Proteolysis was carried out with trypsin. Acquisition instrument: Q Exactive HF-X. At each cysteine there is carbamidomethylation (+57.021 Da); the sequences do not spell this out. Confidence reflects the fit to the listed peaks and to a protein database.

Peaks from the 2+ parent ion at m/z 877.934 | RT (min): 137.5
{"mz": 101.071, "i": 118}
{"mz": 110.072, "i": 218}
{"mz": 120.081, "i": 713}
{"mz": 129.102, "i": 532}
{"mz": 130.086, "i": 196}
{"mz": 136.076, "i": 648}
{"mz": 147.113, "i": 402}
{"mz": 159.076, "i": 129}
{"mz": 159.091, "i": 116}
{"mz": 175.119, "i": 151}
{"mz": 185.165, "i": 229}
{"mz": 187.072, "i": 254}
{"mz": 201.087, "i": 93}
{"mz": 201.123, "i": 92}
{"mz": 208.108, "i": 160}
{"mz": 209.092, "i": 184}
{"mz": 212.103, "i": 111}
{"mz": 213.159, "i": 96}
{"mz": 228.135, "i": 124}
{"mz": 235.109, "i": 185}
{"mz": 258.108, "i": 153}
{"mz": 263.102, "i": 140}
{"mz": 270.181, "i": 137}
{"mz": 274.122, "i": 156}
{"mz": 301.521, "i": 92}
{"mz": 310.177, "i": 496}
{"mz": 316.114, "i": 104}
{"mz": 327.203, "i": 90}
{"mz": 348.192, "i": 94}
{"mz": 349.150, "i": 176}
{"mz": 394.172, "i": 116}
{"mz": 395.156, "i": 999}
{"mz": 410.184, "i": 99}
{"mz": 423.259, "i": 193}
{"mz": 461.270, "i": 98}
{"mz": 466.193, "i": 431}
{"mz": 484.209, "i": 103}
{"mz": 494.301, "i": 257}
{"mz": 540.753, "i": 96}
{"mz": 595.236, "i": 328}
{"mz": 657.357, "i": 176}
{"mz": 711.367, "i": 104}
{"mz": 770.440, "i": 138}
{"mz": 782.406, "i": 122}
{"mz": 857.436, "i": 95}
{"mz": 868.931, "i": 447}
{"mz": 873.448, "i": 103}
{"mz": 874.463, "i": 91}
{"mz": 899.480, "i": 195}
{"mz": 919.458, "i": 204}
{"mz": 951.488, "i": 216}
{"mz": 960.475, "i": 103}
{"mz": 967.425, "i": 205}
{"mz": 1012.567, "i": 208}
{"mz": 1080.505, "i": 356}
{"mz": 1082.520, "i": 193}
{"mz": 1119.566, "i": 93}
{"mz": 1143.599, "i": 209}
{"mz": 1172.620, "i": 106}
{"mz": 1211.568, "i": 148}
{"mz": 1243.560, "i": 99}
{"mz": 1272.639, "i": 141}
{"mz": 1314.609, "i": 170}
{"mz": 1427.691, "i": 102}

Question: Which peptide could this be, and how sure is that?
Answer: QPADAEMLEIYALYK
How sure: secure
Also possible: none close

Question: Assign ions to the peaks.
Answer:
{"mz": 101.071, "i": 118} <a1>
{"mz": 110.072, "i": 218} <none>
{"mz": 120.081, "i": 713} <none>
{"mz": 129.102, "i": 532} <y1-H2O>
{"mz": 130.086, "i": 196} <y1-NH3>
{"mz": 136.076, "i": 648} <immonium Y>
{"mz": 147.113, "i": 402} <y1>
{"mz": 159.076, "i": 129} <internal AD-CO>
{"mz": 159.091, "i": 116} <none>
{"mz": 175.119, "i": 151} <none>
{"mz": 185.165, "i": 229} <none>
{"mz": 187.072, "i": 254} <internal AD>
{"mz": 201.087, "i": 93} <internal AE>
{"mz": 201.123, "i": 92} <none>
{"mz": 208.108, "i": 160} <b2-H2O>
{"mz": 209.092, "i": 184} <b2-NH3>
{"mz": 212.103, "i": 111} <none>
{"mz": 213.159, "i": 96} <none>
{"mz": 228.135, "i": 124} <none>
{"mz": 235.109, "i": 185} <internal YA>
{"mz": 258.108, "i": 153} <internal ADA>
{"mz": 263.102, "i": 140} <none>
{"mz": 270.181, "i": 137} <none>
{"mz": 274.122, "i": 156} <none>
{"mz": 301.521, "i": 92} <none>
{"mz": 310.177, "i": 496} <y2>
{"mz": 316.114, "i": 104} <internal DAE>
{"mz": 327.203, "i": 90} <none>
{"mz": 348.192, "i": 94} <internal IYA>
{"mz": 349.150, "i": 176} <none>
{"mz": 394.172, "i": 116} <b4-H2O>
{"mz": 395.156, "i": 999} <b4-NH3>
{"mz": 410.184, "i": 99} <none>
{"mz": 423.259, "i": 193} <y3>
{"mz": 461.270, "i": 98} <none>
{"mz": 466.193, "i": 431} <b5-NH3>
{"mz": 484.209, "i": 103} <none>
{"mz": 494.301, "i": 257} <y4>
{"mz": 540.753, "i": 96} <none>
{"mz": 595.236, "i": 328} <b6-NH3>
{"mz": 657.357, "i": 176} <y5>
{"mz": 711.367, "i": 104} <none>
{"mz": 770.440, "i": 138} <y6>
{"mz": 782.406, "i": 122} <none>
{"mz": 857.436, "i": 95} <none>
{"mz": 868.931, "i": 447} <p-H2O++>
{"mz": 873.448, "i": 103} <none>
{"mz": 874.463, "i": 91} <none>
{"mz": 899.480, "i": 195} <y7>
{"mz": 919.458, "i": 204} <none>
{"mz": 951.488, "i": 216} <none>
{"mz": 960.475, "i": 103} <none>
{"mz": 967.425, "i": 205} <b9-H2O>
{"mz": 1012.567, "i": 208} <y8>
{"mz": 1080.505, "i": 356} <b10-H2O>
{"mz": 1082.520, "i": 193} <none>
{"mz": 1119.566, "i": 93} <none>
{"mz": 1143.599, "i": 209} <y9>
{"mz": 1172.620, "i": 106} <none>
{"mz": 1211.568, "i": 148} <none>
{"mz": 1243.560, "i": 99} <b11-H2O>
{"mz": 1272.639, "i": 141} <y10>
{"mz": 1314.609, "i": 170} <b12-H2O>
{"mz": 1427.691, "i": 102} <b13-H2O>

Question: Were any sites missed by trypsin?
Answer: No missed sites.

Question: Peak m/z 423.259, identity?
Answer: Assignment for m/z 423.259: y3, i.e. the last 3 residues (LYK), charge 1+.

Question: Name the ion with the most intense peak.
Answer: m/z 395.156 corresponds to b4-NH3, i.e. the first 4 residues (QPAD), charge 1+ after loss of ammonia.

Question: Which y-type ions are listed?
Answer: y1, y2, y3, y4, y5, y6, y7, y8, y9 and y10.